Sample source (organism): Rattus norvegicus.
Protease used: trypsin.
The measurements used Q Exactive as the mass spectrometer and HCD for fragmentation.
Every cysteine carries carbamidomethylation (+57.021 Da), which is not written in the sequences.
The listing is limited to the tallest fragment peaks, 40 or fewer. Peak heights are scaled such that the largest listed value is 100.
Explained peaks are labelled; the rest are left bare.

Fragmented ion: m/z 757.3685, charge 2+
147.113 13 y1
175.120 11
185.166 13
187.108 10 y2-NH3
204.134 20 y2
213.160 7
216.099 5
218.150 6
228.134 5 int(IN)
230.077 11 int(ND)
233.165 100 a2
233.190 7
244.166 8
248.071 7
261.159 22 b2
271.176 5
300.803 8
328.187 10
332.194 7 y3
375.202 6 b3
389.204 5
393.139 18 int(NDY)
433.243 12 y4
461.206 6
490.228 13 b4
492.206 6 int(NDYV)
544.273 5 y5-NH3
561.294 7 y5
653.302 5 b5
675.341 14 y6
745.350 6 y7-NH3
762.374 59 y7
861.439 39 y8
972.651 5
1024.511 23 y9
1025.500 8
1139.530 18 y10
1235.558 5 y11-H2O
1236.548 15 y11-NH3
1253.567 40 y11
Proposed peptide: FINDYVSNQTQGK [high]
Precursor mass error: +1.0 ppm | Share of listed intensity explained: 81% | Bonds covered: 11 of 12 | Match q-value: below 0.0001 | Precursor neutral mass: 1512.722 Da | Order not fixed by the main ion series: F1-I2